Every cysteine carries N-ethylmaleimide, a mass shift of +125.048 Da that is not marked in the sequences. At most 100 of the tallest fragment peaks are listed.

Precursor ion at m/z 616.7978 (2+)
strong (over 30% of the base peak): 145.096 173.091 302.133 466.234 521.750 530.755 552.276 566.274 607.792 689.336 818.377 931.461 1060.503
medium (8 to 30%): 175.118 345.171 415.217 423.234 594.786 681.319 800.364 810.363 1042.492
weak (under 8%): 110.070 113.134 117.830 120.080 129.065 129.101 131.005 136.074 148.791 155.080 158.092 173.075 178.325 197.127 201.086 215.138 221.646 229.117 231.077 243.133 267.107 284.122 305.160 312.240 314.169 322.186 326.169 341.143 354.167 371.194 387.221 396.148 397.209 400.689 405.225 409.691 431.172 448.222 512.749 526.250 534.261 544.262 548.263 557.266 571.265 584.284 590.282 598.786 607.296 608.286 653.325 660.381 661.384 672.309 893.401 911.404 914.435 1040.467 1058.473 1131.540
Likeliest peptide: TAELEHETFR (99%)
Chemical formula: C53H81N15O19
Calculated monoisotopic mass: 1231.5833 Da
Mass error: -1.8 ppm
Intensity explained: 92%
Bonds covered: 9 of 9
Specificity: one end was not made by the enzyme
Residues the ladder does not order: none
Annotated peaks: imm(H) at 110.070 | imm(F) at 120.080 | a2+ at 145.096 | b2-H2O+ at 155.080 | y1-NH3+ at 158.092 | b2+ at 173.091 | y1+ at 175.118 | int(AE) at 201.086 | int(EL-CO) at 215.138 | int(EL) at 243.133 | int(EH) at 267.107 | b3-H2O+ at 284.122 | b3+ at 302.133 | y2-NH3+ at 305.160 | int(AEL) at 314.169 | y2+ at 322.186 | y5++ at 345.171 | a4+ at 387.221 | int(EHE) at 396.148 | b4-H2O+ at 397.209 | y6-H2O++ at 400.689 | y3-H2O+ at 405.225 | y6++ at 409.691 | b4+ at 415.217 | y3+ at 423.234 | y7++ at 466.234 | y8-H2O++ at 521.750 | b5-H2O+ at 526.250 | y8++ at 530.755 | y4-H2O+ at 534.261 | b5+ at 544.262 | y4+ at 552.276 | y9-H2O++ at 557.266 | y9++ at 566.274 | precursor-H2O++ at 607.792 | precursor-NH3++ at 608.286 | a6+ at 653.325 | y5-NH3+ at 672.309 | b6+ at 681.319 | y5+ at 689.336 | y6-H2O+ at 800.364 | b7+ at 810.363 | y6+ at 818.377 | b8-H2O+ at 893.401 | b8+ at 911.404 | y7-NH3+ at 914.435 | y7+ at 931.461 | b9-H2O+ at 1040.467 | y8-H2O+ at 1042.492 | b9+ at 1058.473 | y8+ at 1060.503 | y9+ at 1131.540

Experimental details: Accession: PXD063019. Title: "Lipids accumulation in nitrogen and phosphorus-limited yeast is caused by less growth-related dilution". Organisms in this study: Yarrowia lipolytica and Rhodotorula toruloides. The sample: strain: IFO0880; material: cells; method: label-free data-dependent acquisition, Orbitrap Fusion Lumos. Proteolysis: trypsin. Fragmented using HCD.